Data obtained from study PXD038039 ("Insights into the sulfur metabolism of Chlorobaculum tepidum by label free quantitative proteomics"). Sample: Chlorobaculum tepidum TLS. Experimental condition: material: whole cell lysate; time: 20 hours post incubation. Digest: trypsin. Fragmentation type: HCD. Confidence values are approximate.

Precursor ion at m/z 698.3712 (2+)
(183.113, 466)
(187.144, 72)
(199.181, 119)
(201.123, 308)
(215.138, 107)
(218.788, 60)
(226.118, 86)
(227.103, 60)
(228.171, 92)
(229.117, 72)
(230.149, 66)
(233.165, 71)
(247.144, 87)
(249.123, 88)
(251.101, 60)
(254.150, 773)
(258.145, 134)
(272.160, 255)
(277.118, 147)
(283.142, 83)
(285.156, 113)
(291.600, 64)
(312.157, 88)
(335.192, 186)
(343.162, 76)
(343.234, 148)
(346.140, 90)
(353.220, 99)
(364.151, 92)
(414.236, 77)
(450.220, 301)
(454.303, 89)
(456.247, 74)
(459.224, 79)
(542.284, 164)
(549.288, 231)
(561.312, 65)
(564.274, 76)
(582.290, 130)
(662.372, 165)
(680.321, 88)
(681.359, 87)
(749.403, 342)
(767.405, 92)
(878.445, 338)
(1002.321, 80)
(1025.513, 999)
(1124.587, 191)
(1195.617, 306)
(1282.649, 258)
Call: ISAVFESIVDSTK [high, 99%]
Molecular formula: C62H102N14O22; Monoisotopic mass: 1394.7293 Da; Precursor mass error: -1.0 ppm; Share of listed intensity explained: 71%; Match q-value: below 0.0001; Protein's organism: Chlorobaculum tepidum; Neutral mass: 1394.728 Da; Order taken from the database: S11-K13
Annotation: 183.113 is b2-H2O; 201.123 is b2; 230.149 is y2-H2O; 247.144 is int VF; 249.123 is int FE-CO; 254.150 is b3-H2O; 258.145 is int SAV; 272.160 is b3; 277.118 is int FE; 335.192 is y3; 346.140 is int FES-H2O; 353.220 is b4-H2O; 364.151 is int FES; 450.220 is y4; 549.288 is y5; 662.372 is y6; 749.403 is y7; 878.445 is y8; 1025.513 is y9; 1124.587 is y10; 1195.617 is y11; 1282.649 is y12